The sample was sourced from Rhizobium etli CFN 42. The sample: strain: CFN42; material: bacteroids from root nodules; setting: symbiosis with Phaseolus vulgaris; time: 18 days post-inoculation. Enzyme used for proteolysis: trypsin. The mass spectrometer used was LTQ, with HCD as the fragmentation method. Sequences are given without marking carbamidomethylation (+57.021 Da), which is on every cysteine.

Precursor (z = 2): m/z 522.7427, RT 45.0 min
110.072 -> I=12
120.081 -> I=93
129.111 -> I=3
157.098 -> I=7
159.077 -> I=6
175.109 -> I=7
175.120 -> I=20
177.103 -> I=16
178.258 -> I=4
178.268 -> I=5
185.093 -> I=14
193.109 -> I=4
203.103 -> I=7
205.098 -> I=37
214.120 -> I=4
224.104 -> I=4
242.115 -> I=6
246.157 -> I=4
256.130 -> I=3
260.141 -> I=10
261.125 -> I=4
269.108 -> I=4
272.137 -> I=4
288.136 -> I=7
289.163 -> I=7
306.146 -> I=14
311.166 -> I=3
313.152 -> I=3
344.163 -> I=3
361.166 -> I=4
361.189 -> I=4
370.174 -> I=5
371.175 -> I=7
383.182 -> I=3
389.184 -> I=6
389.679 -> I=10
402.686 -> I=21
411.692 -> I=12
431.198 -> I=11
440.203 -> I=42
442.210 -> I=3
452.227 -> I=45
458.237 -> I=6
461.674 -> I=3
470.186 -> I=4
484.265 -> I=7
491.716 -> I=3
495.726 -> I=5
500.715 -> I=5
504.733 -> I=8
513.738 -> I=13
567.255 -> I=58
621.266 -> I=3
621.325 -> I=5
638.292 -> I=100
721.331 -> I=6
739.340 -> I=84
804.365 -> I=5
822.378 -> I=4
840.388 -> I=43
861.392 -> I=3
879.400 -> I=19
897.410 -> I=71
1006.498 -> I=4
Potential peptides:
  FGTTADYNR (almost certain, 99%)
Chemical formula: C45H65N13O16
Mass error: +3.5 ppm
Bond coverage: 8 of 8
Source protein: Hypothetical conserved protein (RHE_CH03453, Q2K4M7)
Position in protein: 4-12
Taxon: Rhizobium etli
What each peak is:
120.08,Imm-F
159.08,internal GT
175.11,internal TT-CO
175.12,y1
177.10,a2
185.09,internal TT-H2O
203.10,internal TT
205.10,b2
272.14,y2-NH3
288.14,b3-H2O
289.16,y2
306.15,b3
361.17,y6-H2O++
370.17,y6++
389.18,b4-H2O
411.69,y7-H2O++
440.20,y8-H2O++
452.23,y3
513.74,parent-H2O++
567.26,y4
621.27,y5-NH3
638.29,y5
721.33,y6-H2O
739.34,y6
822.38,y7-H2O
840.39,y7
879.40,y8-H2O
897.41,y8